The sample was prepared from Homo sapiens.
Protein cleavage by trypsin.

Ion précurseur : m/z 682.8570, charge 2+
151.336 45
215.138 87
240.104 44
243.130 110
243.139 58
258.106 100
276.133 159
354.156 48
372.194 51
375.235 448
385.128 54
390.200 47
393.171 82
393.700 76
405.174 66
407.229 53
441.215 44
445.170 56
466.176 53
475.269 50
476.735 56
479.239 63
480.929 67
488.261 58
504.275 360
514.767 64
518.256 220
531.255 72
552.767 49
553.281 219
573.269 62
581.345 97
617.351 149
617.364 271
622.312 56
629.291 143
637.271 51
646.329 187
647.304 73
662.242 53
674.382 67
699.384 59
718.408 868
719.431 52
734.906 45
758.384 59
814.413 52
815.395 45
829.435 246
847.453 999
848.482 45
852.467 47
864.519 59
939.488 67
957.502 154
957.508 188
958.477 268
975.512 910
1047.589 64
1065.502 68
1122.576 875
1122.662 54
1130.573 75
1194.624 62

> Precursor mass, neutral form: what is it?
Applying (m/z − 1.00728) × 2 yields 1363.699 Da.

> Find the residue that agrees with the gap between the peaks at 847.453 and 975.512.
The residue matching the gap of 128.059 is glutamine (Q), residue mass 128.059.

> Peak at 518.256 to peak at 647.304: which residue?
Measured gap 129.048 versus residue mass 129.043: a match to glutamate (E).

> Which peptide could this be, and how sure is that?
ELFQETLESLR
Match confidence: 0.99

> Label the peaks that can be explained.
215.14 a2, 243.13 b2, 258.11 int(QE), 276.13 int(FQ), 372.19 b3-18, 375.24 y3, 390.20 b3, 405.17 int(FQE), 488.26 y8^2, 504.28 y4, 518.26 b4, 553.28 y9-17^2, 617.36 y5, 629.29 b5-18, 647.30 b5, 718.41 y6, 829.44 y7-18, 847.45 y7, 957.50 y8-18, 958.48 y8-17, 975.51 y8, 1122.58 y9

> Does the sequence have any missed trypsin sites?
Count: 0.

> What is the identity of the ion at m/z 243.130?
At m/z 243.130: b2, corresponding to the first 2 residues (EL), charge 1+.

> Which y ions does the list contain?
y3, y4, y5, y6, y7, y8 and y9.